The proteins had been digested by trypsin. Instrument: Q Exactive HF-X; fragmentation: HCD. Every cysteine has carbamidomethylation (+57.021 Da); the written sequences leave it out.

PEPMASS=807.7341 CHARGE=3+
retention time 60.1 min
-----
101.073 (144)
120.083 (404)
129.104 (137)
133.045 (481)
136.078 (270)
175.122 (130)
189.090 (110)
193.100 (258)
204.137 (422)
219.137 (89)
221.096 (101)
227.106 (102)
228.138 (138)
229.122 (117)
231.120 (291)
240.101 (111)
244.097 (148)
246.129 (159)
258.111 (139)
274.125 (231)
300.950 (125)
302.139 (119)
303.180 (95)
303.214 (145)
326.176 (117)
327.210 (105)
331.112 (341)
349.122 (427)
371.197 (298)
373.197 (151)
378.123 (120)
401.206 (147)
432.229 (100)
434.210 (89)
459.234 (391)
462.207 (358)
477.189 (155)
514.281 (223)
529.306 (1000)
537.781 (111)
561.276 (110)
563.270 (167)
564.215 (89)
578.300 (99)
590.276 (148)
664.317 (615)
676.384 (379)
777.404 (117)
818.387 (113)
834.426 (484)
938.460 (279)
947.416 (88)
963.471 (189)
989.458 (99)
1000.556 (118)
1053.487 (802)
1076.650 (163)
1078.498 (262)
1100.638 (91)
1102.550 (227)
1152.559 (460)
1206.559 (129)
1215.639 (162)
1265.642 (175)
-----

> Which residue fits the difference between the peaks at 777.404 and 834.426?
The gap amounts to 57.022; the matching residue is glycine (G) at residue mass 57.021.

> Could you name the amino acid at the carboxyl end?
R (arginine).

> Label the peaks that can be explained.
175.122 → y1 +R
303.180 → y2 +Q
432.229 → y3 +E
563.270 → y4 +M
664.317 → y5 +T
777.404 → y6 +I
834.426 → y7 +G
963.471 → y8 +E
1078.498 → y9 +D
1206.559 → y10 +Q
221.096 → b2 +GY
989.458 → b8
1102.550 → b9 +L
1215.639 → b10 +L
193.100 → a2
401.206 → internal-EGIT
101.073 → immonium Q
120.083 → immonium F
136.078 → immonium Y

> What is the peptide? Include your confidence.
{"GYFQDIHQLLQDEGITMEQR": 0.99}

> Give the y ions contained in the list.
y1, y2, y3, y4, y5, y6, y7, y8, y9 and y10.

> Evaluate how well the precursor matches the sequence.
By calculation the m/z is 807.7216, which means an error of +15.4 ppm.

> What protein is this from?
Uncharacterized protein (BTBSAS_20256, A0A2X0QIG7, Brochothrix thermosphacta), residues 139 to 158; the same sequence is also encoded elsewhere (other genes: 1).

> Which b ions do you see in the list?
b2, b8, b9 and b10.